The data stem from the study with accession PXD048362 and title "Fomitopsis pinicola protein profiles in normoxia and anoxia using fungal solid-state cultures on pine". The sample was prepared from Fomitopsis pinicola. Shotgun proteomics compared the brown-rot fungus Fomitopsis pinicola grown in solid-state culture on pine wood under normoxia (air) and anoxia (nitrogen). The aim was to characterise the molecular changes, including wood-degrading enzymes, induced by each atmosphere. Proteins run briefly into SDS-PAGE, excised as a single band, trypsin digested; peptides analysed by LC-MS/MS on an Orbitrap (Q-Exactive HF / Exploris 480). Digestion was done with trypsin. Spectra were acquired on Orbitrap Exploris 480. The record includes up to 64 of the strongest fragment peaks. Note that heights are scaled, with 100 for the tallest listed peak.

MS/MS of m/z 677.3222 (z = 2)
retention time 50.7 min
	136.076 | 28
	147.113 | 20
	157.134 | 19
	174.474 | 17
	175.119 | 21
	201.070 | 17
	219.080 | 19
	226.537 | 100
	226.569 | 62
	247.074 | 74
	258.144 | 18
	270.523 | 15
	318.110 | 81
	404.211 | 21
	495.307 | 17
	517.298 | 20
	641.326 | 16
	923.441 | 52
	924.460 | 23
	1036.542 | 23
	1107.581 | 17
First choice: MDALYNEIQEK - 0.99
Formula: C58H92N14O21S; Theoretical neutral mass: 1352.6282 Da; Error: +1.2 ppm; Explained intensity: 55%; Backbone bonds with an ion: 6 of 10; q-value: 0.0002; Measured neutral mass: 1352.630 Da
Marked peaks:
ion	m/z
imm(Y)	136.076
y1	147.113
a2	219.080
b2	247.074
y2-H2O	258.144
b3	318.110
y3	404.211
y4	517.298
y7	923.441
y8	1036.542
y9	1107.581